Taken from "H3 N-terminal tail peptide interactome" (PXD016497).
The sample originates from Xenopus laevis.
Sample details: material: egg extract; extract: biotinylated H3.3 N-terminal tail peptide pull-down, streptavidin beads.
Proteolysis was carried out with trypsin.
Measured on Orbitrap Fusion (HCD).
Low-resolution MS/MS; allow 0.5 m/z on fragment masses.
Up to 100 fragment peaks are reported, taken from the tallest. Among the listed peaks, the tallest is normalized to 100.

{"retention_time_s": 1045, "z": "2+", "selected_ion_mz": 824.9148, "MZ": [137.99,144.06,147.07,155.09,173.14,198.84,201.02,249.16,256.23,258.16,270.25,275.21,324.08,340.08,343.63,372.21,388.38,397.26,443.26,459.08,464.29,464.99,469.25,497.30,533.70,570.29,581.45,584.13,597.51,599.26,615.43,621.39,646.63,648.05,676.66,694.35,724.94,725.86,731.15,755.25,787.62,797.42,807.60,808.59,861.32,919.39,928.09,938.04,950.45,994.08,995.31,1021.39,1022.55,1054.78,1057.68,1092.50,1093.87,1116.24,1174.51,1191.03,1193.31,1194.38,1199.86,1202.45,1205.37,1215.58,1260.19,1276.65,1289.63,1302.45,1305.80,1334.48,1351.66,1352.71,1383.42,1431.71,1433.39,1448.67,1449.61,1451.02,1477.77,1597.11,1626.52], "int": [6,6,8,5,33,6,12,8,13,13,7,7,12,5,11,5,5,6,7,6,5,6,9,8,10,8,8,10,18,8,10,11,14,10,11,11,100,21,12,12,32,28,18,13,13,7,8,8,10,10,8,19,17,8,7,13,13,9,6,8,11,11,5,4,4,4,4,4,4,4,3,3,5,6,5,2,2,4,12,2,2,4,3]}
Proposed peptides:
1. SLPGTTAAECESNLKK | 99%
Molecular formula: C68H117N19O26S
Precursor error: +0.8 ppm
Matched intensity: 35%
Order taken from the database: S1-L2, E9-N13
Matched peaks:
mz,ion
147.07,y1
173.14,a2
201.02,b2
258.16,y2-NH3
270.25,a3
275.21,y2
388.38,y3
597.51,y11^2+
648.05,y12^2+
676.66,y13^2+
724.94,y14^2+
950.45,y8
1021.39,y9
1092.50,y10
1193.31,y11
1276.65,y12-H2O
1334.48,y13-NH3
1351.66,y13
1431.71,y14-NH3
1448.67,y14